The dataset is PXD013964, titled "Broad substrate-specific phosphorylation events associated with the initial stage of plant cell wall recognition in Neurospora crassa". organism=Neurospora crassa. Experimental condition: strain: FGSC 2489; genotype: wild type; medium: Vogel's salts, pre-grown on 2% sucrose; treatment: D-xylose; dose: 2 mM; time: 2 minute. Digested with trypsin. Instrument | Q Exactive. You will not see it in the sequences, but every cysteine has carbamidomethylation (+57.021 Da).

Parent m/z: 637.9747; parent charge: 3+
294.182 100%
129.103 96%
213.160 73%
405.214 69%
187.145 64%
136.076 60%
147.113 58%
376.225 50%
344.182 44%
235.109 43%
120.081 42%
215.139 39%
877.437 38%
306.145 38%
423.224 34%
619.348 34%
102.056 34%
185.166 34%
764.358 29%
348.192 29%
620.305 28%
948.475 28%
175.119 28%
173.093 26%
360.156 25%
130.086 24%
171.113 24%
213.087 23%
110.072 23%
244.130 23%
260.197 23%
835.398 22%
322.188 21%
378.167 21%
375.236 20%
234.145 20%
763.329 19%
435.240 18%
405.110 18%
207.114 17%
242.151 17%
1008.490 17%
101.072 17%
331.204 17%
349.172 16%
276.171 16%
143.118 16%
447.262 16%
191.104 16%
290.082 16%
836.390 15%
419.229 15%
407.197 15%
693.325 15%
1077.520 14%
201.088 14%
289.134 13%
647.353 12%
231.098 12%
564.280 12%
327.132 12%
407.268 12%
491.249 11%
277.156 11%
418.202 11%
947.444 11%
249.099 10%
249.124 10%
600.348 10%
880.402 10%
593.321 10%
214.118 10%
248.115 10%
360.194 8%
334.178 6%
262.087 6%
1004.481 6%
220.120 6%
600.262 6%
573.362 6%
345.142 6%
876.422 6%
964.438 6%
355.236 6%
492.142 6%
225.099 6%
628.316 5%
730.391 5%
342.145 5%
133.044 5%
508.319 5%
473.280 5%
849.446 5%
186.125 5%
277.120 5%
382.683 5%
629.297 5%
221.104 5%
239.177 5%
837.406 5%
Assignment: LTRFETEAEAAEECKK
How sure: 0.99
Mods: only the fixed ones; Elemental formula: C80H130N22O30S; Monoisotopic mass: 1910.9044 Da; Order not shown by the fragments: L1-T2, F4-E5, T6-E7, C14-K15
Labelled peaks:
147.113  y1
435.240  y3
564.280  y4
693.325  y5
764.358  y6
382.683  y6++
835.398  y7
418.202  y7++
964.438  y8
215.139  b2
186.125  b3++
647.353  b5
877.437  b7
948.475  b8
1077.520  b9
129.103  y1-H2O
130.086  y1-NH3
730.391  b6-H2O
187.145  a2
849.446  a7
360.156  FET-H2O internal
378.167  FET internal
102.056  immonium E
120.081  immonium F
133.044  immonium C(cam)